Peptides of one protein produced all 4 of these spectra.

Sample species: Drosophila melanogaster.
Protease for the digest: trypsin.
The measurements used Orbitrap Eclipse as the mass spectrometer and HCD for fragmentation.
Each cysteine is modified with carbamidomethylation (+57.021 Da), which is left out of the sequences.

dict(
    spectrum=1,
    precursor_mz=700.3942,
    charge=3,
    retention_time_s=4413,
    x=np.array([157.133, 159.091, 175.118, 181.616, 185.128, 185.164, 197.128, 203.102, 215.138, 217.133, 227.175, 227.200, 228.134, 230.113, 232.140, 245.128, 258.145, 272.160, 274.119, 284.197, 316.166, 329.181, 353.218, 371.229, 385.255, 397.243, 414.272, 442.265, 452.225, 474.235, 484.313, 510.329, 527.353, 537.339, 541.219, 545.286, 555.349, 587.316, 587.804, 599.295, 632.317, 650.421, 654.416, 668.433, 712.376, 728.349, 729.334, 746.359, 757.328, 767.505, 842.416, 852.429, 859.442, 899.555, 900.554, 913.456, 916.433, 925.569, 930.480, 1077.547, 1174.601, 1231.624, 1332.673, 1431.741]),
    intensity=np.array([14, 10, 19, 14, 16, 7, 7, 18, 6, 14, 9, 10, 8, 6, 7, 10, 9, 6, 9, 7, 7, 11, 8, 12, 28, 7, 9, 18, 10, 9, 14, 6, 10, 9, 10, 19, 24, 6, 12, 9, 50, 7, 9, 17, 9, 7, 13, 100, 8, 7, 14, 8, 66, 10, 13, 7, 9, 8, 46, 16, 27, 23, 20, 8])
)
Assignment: LASGLLLVTGPFALNSCPLR (confidence 99%)
What each peak is: a2 (157.13), y1 (175.12), b2 (185.13), int. PF-CO (217.13), int. LL (227.18), int. LN (228.13), int. PF (245.13), int. SGL (258.15), b3 (272.16), int. GLL (284.20), int. PFA (316.17), b4 (329.18), int. SGLL (371.23), y3 (385.26), a5 (414.27), b5 (442.27), a6 (527.35), b6-H2O (537.34), y4 (545.29), b6 (555.35), y10++ (587.80), y5 (632.32), b7-H2O (650.42), b7 (668.43), y6-H2O (728.35), y6-NH3 (729.33), y6 (746.36), b8 (767.51), y7-NH3 (842.42), y7 (859.44), y8-NH3 (913.46), b10 (925.57), y8 (930.48), y9 (1077.55), y10 (1174.60), y11 (1231.62), y12 (1332.67), y13 (1431.74)

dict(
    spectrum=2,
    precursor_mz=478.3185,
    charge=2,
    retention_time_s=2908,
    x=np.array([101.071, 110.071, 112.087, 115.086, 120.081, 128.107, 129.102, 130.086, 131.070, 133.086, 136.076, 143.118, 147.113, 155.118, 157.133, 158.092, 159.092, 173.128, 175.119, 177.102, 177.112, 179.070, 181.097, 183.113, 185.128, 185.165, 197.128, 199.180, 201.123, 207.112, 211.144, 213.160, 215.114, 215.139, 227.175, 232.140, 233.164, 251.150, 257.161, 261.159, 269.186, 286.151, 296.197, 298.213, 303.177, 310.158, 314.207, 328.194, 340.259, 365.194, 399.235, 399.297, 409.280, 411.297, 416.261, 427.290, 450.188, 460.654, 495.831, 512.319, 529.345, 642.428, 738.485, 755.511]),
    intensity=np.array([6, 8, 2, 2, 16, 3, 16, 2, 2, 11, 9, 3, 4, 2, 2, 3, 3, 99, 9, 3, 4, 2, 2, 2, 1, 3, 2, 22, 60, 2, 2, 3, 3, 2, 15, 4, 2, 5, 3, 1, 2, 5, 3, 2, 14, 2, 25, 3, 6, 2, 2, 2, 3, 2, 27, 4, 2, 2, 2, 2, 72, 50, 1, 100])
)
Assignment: TVLILLAGR (confidence 99%)
What each peak is: R-NH3 immonium (112.09), int. LA-CO (157.13), y1-NH3 (158.09), a2 (173.13), y1 (175.12), b2-H2O (183.11), int. LA (185.13), int. VL-CO (185.17), int. LI-CO (199.18), b2 (201.12), int. VL (213.16), y2-NH3 (215.11), int. LI (227.18), y2 (232.14), y3-NH3 (286.15), b3-H2O (296.20), int. LLA (298.21), y3 (303.18), b3 (314.21), int. LIL (340.26), y4-NH3 (399.24), a4 (399.30), b4-H2O (409.28), int. ILLA (411.30), y4 (416.26), b4 (427.29), y5-NH3 (512.32), y5 (529.35), y6 (642.43), y7-NH3 (738.49), y7 (755.51)

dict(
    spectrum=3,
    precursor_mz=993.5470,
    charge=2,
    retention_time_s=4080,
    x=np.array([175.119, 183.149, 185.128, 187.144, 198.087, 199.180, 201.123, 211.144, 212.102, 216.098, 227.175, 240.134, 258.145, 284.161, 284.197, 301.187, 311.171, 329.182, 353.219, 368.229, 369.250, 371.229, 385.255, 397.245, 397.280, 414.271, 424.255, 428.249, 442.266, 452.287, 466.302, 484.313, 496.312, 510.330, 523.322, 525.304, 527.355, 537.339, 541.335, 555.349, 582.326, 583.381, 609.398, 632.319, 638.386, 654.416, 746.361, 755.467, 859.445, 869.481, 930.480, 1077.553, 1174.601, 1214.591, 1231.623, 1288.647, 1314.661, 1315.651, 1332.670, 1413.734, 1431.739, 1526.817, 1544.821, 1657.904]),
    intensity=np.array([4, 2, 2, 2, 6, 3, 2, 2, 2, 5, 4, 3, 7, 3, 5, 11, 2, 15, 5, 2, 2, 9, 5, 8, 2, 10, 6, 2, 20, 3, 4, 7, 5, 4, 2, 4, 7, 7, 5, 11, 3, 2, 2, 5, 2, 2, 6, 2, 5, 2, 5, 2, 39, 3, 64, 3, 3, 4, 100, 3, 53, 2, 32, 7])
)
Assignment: ASGLLLVTGPFALNSCPLR (confidence 99%)
What each peak is: y1 (175.12), int. PL-CO (183.15), int. AL (185.13), b3-H2O (198.09), int. LL-CO (199.18), int. VT (201.12), int. PL (211.14), b3 (216.10), int. LL (227.18), int. SGL-H2O (240.13), int. SGL (258.15), int. GLL (284.20), a4 (301.19), b4-H2O (311.17), b4 (329.18), y3-NH3 (368.23), int. SGLL (371.23), y3 (385.26), int. GLLL (397.28), a5 (414.27), b5-H2O (424.26), b5 (442.27), a6 (527.36), b6-H2O (537.34), b6 (555.35), y5 (632.32), b7 (654.42), y6 (746.36), b8 (755.47), y7 (859.45), y8 (930.48), y9 (1077.55), y10 (1174.60), y11-NH3 (1214.59), y11 (1231.62), y12-H2O (1314.66), y12-NH3 (1315.65), y12 (1332.67), y13-H2O (1413.73), y13 (1431.74), y14-H2O (1526.82), y14 (1544.82), y15 (1657.90)

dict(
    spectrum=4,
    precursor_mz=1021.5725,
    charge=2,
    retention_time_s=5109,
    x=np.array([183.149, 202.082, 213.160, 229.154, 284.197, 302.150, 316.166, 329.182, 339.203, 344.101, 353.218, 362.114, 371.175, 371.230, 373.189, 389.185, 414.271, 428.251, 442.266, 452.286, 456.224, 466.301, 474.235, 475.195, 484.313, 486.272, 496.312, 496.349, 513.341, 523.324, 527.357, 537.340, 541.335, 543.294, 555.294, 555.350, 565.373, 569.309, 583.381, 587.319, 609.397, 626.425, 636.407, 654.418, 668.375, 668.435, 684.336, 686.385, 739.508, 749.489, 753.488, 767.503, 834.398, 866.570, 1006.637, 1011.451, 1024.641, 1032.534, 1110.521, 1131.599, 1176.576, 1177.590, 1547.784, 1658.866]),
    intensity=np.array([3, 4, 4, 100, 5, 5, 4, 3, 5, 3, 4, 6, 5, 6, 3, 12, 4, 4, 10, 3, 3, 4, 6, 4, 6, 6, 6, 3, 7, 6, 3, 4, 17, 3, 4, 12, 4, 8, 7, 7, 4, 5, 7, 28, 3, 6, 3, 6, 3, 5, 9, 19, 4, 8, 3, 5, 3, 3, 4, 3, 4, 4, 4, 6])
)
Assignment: VLASGLLLVTGPFALNSCPL (confidence 99%)
What each peak is: int. NS (202.08), b2 (213.16), y2 (229.15), b3 (284.20), int. GPF (302.15), int. PFA (316.17), int. LASG (329.18), int. NSC-H2O (344.10), b4-H2O (353.22), int. NSC (362.11), y3-H2O (371.18), b4 (371.23), int. GPFA (373.19), y3 (389.19), b5 (428.25), int. LNSC (475.20), a6 (513.34), b6-H2O (523.32), b6 (541.34), int. PFALN (543.29), a7 (626.43), b7-H2O (636.41), b7 (654.42), a8 (739.51), b8-H2O (749.49), b8 (767.50), b9 (866.57), b11-H2O (1006.64), b11 (1024.64), y11 (1176.58)

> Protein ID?
Large ribosomal subunit protein eL6 (RpL6, Q9V9W3).

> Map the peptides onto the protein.
TVLILLAGR (118-126), VLASGLLLVTGPFALNSCPL (137-156), LASGLLLVTGPFALNSCPLR (138-157), ASGLLLVTGPFALNSCPLR (139-157).

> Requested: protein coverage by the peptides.
30 of its 262 residues (11%).